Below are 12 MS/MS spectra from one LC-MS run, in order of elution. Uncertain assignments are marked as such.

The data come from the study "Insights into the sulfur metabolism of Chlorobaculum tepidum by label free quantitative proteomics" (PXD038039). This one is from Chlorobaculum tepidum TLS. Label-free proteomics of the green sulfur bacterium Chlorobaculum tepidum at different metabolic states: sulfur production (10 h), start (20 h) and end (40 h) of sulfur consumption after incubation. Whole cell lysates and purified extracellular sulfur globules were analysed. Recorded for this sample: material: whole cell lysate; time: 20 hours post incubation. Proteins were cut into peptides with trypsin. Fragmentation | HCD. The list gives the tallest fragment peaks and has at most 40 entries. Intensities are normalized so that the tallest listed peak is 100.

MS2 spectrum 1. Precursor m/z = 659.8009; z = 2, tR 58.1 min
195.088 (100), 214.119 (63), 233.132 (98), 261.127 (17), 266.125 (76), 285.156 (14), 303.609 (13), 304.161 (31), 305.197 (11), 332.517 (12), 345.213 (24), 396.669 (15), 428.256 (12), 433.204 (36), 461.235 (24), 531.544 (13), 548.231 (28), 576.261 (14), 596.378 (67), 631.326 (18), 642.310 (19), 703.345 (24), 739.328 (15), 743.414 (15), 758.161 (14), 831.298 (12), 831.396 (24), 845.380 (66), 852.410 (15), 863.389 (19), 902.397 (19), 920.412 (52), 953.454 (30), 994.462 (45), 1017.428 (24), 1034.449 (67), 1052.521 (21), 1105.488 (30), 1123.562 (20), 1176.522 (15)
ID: AAAANGW(ox)IDEER
How sure: outside chance, 35%
Next best: something unlisted [favoured, 65%]
Interpreted peaks:
214.119	b(3)
285.156	b(4)
304.161	y(2)
433.204	y(3)
548.231	y(4)
845.380	y(6)-H2O
863.389	y(6)
902.397	y(7)-H2O
920.412	y(7)
1017.428	y(8)-NH3
1034.449	y(8)
1105.488	y(9)
1176.522	y(10)

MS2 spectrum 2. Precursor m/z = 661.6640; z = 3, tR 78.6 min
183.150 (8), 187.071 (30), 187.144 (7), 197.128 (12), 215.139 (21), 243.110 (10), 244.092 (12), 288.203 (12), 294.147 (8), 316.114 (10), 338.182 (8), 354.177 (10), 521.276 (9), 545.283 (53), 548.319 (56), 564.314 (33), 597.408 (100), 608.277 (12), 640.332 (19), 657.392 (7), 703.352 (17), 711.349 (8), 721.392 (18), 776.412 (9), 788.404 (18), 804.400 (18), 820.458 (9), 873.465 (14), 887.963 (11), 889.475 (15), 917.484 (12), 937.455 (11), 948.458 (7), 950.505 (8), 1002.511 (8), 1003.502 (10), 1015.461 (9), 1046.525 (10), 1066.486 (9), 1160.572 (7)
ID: no confident match

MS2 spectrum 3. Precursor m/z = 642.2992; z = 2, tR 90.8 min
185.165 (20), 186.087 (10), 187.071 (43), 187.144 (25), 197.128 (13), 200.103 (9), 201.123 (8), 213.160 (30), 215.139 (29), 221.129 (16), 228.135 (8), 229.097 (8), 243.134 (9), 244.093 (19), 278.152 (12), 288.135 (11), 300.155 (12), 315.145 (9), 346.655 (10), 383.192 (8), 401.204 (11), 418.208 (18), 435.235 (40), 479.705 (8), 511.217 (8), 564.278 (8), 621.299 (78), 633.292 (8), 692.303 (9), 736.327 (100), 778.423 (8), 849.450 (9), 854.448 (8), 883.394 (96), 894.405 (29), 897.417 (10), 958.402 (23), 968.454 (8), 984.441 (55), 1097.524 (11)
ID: GELTFN(deam)GEPYR
How sure: secure, 99%
Interpreted peaks:
187.071	b(2)
187.144	internal-LT-CO
197.128	internal-LT-H2O
215.139	internal-LT
243.134	internal-EL
300.155	b(3)
383.192	b(4)-H2O
401.204	b(4)
418.208	y(3)-NH3
435.235	y(3)
564.278	y(4)
621.299	y(5)
633.292	precursor-H2O++
736.327	y(6)
883.394	y(7)
984.441	y(8)
1097.524	y(9)

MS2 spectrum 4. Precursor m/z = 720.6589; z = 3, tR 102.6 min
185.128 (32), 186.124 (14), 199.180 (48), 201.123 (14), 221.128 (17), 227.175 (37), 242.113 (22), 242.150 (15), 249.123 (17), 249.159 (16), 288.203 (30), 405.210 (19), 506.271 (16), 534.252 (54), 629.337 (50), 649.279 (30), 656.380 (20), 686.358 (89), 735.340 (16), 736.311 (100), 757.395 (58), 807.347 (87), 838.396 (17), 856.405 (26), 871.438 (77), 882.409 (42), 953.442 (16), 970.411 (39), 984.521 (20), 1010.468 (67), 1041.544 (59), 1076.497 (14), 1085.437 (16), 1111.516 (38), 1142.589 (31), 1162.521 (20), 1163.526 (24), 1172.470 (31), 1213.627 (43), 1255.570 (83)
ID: LGSIEDGTTLSDYASDETER selected as M+1
How sure: probable, 90%
Interpreted peaks:
405.210	y(3)
534.252	y(4)
649.279	y(5)
736.311	y(6)
807.347	y(7)
856.405	b(9)-H2O
970.411	y(8)
1085.437	y(9)
1172.470	y(10)

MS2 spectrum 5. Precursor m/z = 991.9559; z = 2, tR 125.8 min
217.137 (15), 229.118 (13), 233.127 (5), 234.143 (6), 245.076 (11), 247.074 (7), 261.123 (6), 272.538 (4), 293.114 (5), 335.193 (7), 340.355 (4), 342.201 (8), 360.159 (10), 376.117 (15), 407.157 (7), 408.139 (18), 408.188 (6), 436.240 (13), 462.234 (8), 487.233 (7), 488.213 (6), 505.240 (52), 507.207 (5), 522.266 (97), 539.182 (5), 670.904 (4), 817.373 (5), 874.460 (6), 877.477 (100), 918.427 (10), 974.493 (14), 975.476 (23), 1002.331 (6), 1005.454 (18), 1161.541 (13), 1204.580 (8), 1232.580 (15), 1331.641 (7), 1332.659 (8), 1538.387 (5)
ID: IMDEYVAGVSTW(diox)YTTSK
How sure: probable, 85%
Next best: something unlisted [outside chance, 15%]
Interpreted peaks:
217.137	a(2)
234.143	y(2)
335.193	y(3)
360.159	b(3)
376.117	internal-MDE
407.157	internal-STW(diox)
408.139	internal-DEY
436.240	y(4)
507.207	internal-DEYV
539.182	internal-MDEY
817.373	y(6)
918.427	y(7)
1005.454	y(8)
1161.541	y(10)
1232.580	y(11)
1331.641	y(12)

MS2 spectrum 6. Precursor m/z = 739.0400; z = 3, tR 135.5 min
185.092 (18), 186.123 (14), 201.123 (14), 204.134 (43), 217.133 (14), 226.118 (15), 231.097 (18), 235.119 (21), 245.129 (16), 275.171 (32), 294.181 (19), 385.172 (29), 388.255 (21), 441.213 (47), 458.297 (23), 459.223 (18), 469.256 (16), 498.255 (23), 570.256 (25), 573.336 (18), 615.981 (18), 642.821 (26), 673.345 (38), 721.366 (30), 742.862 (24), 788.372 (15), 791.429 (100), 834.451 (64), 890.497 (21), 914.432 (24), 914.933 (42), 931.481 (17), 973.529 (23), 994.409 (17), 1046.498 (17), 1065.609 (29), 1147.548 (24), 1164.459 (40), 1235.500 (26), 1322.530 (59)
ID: PPLHEFLPHTDAEIDDLAGK
How sure: probable, 90%
Interpreted peaks:
186.123	y(2)-H2O
204.134	y(2)
275.171	y(3)
388.255	y(4)
642.821	b(11)++
721.366	b(6)
742.862	b(13)++
834.451	b(7)
914.432	b(16)++
914.933	b(16)++ 13C
931.481	y(9)
1046.498	y(10)
1147.548	y(11)

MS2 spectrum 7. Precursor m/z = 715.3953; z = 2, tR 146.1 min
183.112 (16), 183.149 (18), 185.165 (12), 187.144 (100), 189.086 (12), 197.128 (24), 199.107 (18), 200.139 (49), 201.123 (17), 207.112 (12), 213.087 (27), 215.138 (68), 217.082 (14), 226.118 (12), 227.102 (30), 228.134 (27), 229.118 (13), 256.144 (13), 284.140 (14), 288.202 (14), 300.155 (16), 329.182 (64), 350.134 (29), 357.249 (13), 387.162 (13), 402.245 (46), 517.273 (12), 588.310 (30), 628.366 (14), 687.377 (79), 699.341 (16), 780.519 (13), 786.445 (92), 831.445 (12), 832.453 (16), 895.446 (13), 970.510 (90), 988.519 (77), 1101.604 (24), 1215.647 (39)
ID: TLNLW(ox)VVADNLR
How sure: probable, 90%
Interpreted peaks:
187.144	a(2)
197.128	b(2)-H2O
200.139	internal-LN-CO
215.138	b(2)
228.134	internal-LN
288.202	y(2)
329.182	b(3)
402.245	y(3)
517.273	y(4)
588.310	y(5)
687.377	y(6)
786.445	y(7)
970.510	y(8)-H2O
988.519	y(8)
1101.604	y(9)
1215.647	y(10)

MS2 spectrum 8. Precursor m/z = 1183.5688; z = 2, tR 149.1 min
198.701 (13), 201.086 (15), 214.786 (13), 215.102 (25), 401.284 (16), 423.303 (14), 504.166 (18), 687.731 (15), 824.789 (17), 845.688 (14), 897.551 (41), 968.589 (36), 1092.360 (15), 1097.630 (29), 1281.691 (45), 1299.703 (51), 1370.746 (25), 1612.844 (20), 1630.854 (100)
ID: DVAESSM(ox)PYAW(ox)EAGPQTLLLR
How sure: uncertain, 40%
Next best: something unlisted [uncertain, 60%]
Interpreted peaks:
201.086	internal-AE
215.102	b(2)
401.284	y(3)
897.551	y(8)
968.589	y(9)
1097.630	y(10)
1281.691	y(11)-H2O
1299.703	y(11)
1370.746	y(12)
1612.844	y(14)-H2O
1630.854	y(14)

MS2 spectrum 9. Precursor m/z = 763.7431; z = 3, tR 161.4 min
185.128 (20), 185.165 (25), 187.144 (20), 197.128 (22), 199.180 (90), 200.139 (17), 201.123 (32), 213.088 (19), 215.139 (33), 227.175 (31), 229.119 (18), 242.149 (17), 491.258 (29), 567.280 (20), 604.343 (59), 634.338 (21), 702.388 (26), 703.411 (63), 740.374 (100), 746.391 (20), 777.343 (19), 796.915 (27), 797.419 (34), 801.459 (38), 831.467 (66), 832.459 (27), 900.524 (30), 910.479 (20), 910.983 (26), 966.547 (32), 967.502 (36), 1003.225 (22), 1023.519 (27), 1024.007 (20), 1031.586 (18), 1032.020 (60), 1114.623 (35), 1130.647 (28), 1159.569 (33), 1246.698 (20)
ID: LIENNLIPDDVSIQVLTQSR, carrying a sodium ion in place of a proton (+21.982 Da) at an undetermined site
How sure: probable, 90%
Interpreted peaks:
187.144	internal-LT-CO
197.128	internal-LT-H2O
199.180	a(2)
201.123	internal-SI
213.088	internal-PD
215.139	internal-LT
227.175	b(2)
242.149	internal-IQ
491.258	y(4)
567.280	b(5)-NH3
604.343	y(5)
634.338	y(11)++
703.411	y(6)
740.374	y(13)++
796.915	y(14)++
797.419	y(14)++ 13C
831.467	y(7)
910.479	y(16)++
910.983	y(16)++ 13C
967.502	y(17)++
1023.519	y(18)-NH3++
1031.586	y(9)
1032.020	y(18)++
1130.647	y(10)
1159.569	b(10)

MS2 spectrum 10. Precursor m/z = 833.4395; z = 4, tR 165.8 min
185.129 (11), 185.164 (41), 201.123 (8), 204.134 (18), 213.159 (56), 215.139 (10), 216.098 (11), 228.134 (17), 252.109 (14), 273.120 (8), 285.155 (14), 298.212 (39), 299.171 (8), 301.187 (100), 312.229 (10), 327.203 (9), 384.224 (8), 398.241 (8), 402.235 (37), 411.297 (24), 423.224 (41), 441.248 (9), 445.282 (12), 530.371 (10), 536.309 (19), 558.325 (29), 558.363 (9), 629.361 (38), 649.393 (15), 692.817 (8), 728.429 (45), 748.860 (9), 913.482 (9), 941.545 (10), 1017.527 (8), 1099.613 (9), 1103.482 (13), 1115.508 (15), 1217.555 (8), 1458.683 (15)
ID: LVVQGITGGEGTFHTSQILEYGTNVVAGVTPGK selected as M+1
How sure: probable, 90%
Interpreted peaks:
185.164	a(2)
201.123	internal-VT
204.134	y(2)
213.159	b(2)
215.139	internal-IT
216.098	internal-SQ
228.134	internal-VQ
273.120	internal-GTN
285.155	internal-VQG
299.171	internal-QGI
301.187	y(3)
312.229	b(3)
327.203	internal-VVQ
384.224	y(4)-H2O
398.241	internal-VQGI
402.235	y(4)
558.325	y(6)
629.361	y(7)
728.429	y(8)
913.482	b(18)++
941.545	y(10)
1099.613	y(12)

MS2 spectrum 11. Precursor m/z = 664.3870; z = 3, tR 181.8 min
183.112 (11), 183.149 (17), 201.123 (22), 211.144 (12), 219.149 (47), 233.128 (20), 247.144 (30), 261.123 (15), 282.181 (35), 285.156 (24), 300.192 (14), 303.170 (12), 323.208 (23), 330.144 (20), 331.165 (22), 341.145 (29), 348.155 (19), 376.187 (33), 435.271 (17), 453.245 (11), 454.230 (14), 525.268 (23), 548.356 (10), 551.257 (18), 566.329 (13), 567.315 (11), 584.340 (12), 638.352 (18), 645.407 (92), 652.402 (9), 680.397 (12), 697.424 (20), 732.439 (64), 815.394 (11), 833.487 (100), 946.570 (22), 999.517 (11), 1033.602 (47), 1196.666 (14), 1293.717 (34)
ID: LSVLGNIPYSITSPILFR selected as M+1
How sure: secure, 99%
Interpreted peaks:
183.112	b(2)-H2O
183.149	internal-IP-CO
201.123	b(2)
211.144	internal-IP
233.128	internal-PY-CO
261.123	internal-PY
282.181	b(3)-H2O
285.156	internal-LGN
300.192	b(3)
323.208	y(5)++
330.144	internal-PYS-H2O
348.155	internal-PYS
435.271	y(3)
548.356	y(4)
566.329	b(6)-H2O
567.315	b(6)-NH3
584.340	b(6)
638.352	y(11)-H2O++
645.407	y(5)
680.397	b(7)-NH3
697.424	b(7)
732.439	y(6)
833.487	y(7)
946.570	y(8)
1033.602	y(9)
1196.666	y(10)
1293.717	y(11)

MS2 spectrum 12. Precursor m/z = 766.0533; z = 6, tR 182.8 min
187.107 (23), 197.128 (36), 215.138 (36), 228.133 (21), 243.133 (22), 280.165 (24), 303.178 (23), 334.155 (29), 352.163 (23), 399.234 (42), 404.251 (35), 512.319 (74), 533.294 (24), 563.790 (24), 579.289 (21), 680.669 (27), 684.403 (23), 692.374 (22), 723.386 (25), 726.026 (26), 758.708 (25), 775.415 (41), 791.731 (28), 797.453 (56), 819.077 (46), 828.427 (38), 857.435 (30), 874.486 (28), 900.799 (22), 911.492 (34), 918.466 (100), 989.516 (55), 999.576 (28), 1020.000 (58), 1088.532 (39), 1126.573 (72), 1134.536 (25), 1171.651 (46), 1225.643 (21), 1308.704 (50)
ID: RLELIGDNIFHHYVESDHPVTLNSM(ox)STELVHDVLEESGIK selected as M+2
How sure: probable, 85%
Next best: something unlisted [outside chance, 15%]
Interpreted peaks:
197.128	internal-PV
215.138	internal-TL
228.133	internal-NI
243.133	internal-LE
352.163	internal-VHD
399.234	b(3)
404.251	y(4)
512.319	b(4)
533.294	y(5)
563.790	y(10)++
723.386	b(12)++
726.026	b(18)+++
775.415	y(7)
797.453	b(7)
828.427	y(15)++
874.486	y(8)
911.492	b(8)
989.516	y(9)
1020.000	b(17)++
1088.532	b(18)++
1126.573	y(10)
1171.651	b(10)
1225.643	y(11)
1308.704	b(11)